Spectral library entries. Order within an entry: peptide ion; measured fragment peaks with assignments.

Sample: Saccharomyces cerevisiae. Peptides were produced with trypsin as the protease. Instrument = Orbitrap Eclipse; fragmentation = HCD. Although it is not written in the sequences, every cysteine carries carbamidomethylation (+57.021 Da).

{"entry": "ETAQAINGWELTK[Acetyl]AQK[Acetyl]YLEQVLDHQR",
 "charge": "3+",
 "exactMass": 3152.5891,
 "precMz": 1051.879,
 "msms": [[1941.027, 267, "y15"], [1839.977, 313, "y14"], [1669.871, 620, "y13"], [1598.836, 516, "y12"], [1581.812, 161, "y12-NH3"], [1470.776, 472, "y11"], [1362.709, 121, "y22 2+"], [1327.188, 158, "y21 2+"], [1300.669, 751, "y10"], [1283.648, 76, "y10-NH3"], [1270.653, 325, "y20 2+"], [1262.147, 130, "y20-NH3 2+"], [1214.130, 299, "y19 2+ isotope"], [1213.626, 167, "y19 2+"], [1185.118, 111, "y18 2+"], [1137.602, 494, "y9"], [1092.078, 173, "y17 2+"], [1083.572, 89, "y17-NH3 2+"], [1027.555, 188, "y16 2+"], [1024.518, 528, "y8"], [971.014, 169, "y15 2+"], [920.490, 150, "y14 2+"], [895.475, 338, "y7"], [878.452, 97, "y7-NH3"], [835.435, 109, "y13 2+"], [767.418, 273, "y6"], [668.348, 510, "y5"], [600.279, 128], [596.304, 76, "b6-H2O"], [555.264, 485, "y4"], [501.232, 338, "b5"], [487.194, 112, "internal NGWE"], [483.221, 476, "b5-H2O"], [466.194, 115], [440.237, 1000, "y3"], [438.199, 90], [430.194, 186, "b4"], [412.184, 508, "b4-H2O"], [384.189, 69], [372.188, 136, "internal TAQA"], [370.209, 94, "internal K[Acetyl]AQ"], [367.235, 78], [358.152, 117, "internal NGW"], [356.157, 80], [319.162, 86], [303.178, 181, "y2"], [302.135, 70, "b3"], [301.151, 328, "internal TAQ"], [294.952, 222], [284.125, 288, "b3-H2O"], [272.161, 83, "internal TK[Acetyl]"], [271.140, 197, "internal AQA"], [266.114, 144], [238.119, 163], [231.098, 116, "b2"], [213.088, 194, "b2-H2O"], [203.103, 86, "a2"], [200.103, 467, "internal AQ"], [195.077, 120], [185.092, 94], [181.569, 440], [181.559, 87], [175.119, 164, "y1"], [159.092, 124, "immonium W"]]}
Estimated confidence: 0.90